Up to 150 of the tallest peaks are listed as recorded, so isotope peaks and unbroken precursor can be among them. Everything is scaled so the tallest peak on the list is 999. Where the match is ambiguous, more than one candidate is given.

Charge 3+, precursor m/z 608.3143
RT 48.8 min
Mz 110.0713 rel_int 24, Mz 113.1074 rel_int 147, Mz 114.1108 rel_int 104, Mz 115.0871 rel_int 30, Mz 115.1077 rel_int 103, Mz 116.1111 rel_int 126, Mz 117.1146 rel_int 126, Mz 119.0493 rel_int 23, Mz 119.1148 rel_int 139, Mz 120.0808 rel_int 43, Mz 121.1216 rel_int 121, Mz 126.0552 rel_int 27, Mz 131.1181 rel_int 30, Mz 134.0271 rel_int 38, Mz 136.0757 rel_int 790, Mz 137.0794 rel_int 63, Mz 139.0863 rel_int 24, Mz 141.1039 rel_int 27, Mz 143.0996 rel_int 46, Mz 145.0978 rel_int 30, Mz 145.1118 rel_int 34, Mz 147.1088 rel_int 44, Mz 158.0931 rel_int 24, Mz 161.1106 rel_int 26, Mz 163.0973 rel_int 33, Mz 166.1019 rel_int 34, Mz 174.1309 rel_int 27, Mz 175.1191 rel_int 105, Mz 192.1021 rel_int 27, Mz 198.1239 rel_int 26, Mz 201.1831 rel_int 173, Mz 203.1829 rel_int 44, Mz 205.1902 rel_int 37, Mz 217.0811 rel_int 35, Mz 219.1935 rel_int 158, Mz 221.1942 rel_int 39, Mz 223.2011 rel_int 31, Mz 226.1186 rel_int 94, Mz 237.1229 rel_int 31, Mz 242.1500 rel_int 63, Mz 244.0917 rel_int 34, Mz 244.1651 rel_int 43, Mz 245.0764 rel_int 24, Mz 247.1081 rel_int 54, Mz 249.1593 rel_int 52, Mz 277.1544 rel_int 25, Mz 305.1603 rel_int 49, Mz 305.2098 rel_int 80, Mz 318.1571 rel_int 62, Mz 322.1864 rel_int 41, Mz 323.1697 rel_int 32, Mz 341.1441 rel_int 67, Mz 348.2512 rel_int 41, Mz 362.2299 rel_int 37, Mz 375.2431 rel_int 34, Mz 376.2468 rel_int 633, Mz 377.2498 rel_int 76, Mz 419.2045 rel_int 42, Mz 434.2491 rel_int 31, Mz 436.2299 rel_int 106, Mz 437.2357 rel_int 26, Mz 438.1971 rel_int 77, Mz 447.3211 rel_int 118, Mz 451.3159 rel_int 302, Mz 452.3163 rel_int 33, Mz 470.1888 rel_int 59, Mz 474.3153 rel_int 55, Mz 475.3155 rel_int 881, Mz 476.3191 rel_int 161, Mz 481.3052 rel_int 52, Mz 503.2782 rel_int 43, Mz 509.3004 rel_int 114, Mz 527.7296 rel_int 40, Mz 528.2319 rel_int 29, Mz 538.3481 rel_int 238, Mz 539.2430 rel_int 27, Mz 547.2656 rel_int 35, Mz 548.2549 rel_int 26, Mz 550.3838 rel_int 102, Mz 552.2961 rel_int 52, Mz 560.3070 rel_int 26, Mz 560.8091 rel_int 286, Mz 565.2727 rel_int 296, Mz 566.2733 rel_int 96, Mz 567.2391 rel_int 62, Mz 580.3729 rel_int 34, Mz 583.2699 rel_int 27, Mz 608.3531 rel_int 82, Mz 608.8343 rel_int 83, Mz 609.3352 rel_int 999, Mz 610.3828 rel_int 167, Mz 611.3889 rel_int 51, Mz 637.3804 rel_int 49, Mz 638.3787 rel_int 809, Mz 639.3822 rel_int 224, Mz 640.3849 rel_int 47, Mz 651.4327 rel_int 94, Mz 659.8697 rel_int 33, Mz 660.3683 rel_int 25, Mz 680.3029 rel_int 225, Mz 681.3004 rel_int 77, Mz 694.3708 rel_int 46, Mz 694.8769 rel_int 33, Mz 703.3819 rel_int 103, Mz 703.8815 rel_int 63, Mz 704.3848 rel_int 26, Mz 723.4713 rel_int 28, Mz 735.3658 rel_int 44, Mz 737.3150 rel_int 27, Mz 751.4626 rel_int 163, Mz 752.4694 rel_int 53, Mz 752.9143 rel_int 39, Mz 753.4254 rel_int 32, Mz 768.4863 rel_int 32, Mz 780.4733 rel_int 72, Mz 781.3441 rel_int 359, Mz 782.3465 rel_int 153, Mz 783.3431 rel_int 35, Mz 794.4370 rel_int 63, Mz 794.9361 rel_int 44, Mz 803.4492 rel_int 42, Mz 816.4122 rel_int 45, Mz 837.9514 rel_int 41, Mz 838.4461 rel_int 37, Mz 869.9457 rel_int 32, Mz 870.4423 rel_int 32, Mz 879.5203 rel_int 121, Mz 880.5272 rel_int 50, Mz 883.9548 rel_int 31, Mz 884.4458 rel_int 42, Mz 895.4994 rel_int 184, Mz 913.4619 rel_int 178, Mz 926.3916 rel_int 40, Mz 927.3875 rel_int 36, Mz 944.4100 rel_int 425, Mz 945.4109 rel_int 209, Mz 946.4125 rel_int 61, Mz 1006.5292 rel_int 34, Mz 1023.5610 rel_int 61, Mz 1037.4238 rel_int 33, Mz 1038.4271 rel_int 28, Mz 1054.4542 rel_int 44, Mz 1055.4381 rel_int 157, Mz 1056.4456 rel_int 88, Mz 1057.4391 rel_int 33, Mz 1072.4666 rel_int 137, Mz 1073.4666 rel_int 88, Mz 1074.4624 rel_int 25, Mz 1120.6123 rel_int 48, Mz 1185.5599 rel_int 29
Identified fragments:
113.1074: reporter
114.1108: reporter
115.1077: reporter
116.1111: reporter
117.1146: reporter
119.1148: reporter
121.1216: reporter
136.0757: imm. Y
137.0794: imm. Y isotope
158.0931: y1-NH3
175.1191: y1
217.0811: int. TD
242.1500: int. LQ
244.0917: int. EN
245.0764: int. DE
249.1593: int. YL-CO
277.1544: int. YL
305.1603: y2-NH3
305.2098: cleaved tag
322.1864: y2
348.2512: a1
376.2468: b1
377.2498: b1 isotope
419.2045: y3-NH3
436.2299: y3
437.2357: y3 isotope
447.3211: a2
475.3155: b2
476.3191: b2 isotope
527.7296: y8-H2O++
528.2319: y8-H2O++ isotope
547.2656: y4-H2O
565.2727: y4
566.2733: y4 isotope
610.3828: a3
611.3889: a3 isotope
638.3787: b3
639.3822: b3 isotope
640.3849: b3 2nd isotope
680.3029: y5
681.3004: y5 isotope
723.4713: a4
751.4626: b4
752.4694: b4 isotope
781.3441: y6
782.3465: y6 isotope
783.3431: y6 2nd isotope
879.5203: b5
880.5272: b5 isotope
926.3916: y7-H2O
927.3875: y7-H2O isotope
944.4100: y7
945.4109: y7 isotope
946.4125: y7 2nd isotope
1054.4542: y8-H2O
1055.4381: y8-NH3
1056.4456: y8-NH3 isotope
1072.4666: y8
1073.4666: y8 isotope
1074.4624: y8 2nd isotope
1185.5599: y9
Peptide candidates:
1. [+304.2054]-AVYLQYTDENFR (prob. 99%)
Mods: an iTRAQ 8-plex tag on the N-terminus; Elemental formula: C76[13C]7H123N20[15N]O25; Monoisotopic mass: 1821.9204 Da; Mass error: +0.4 ppm; Explained intensity: 59%; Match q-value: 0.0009; Source protein: ferroxidase (CP, A0A3Q1NJB1); Residues: 70-81; Observed mass: 1821.921 Da

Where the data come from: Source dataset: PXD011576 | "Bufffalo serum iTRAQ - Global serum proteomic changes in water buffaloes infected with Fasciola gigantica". Organism(s): Bos taurus. The sample: material: serum; extract: abundant protein depletion (ProteoMiner), tryptic peptides. Proteolytic enzyme: trypsin. Fragmentation was carried out by HCD, with LTQ Orbitrap as the instrument.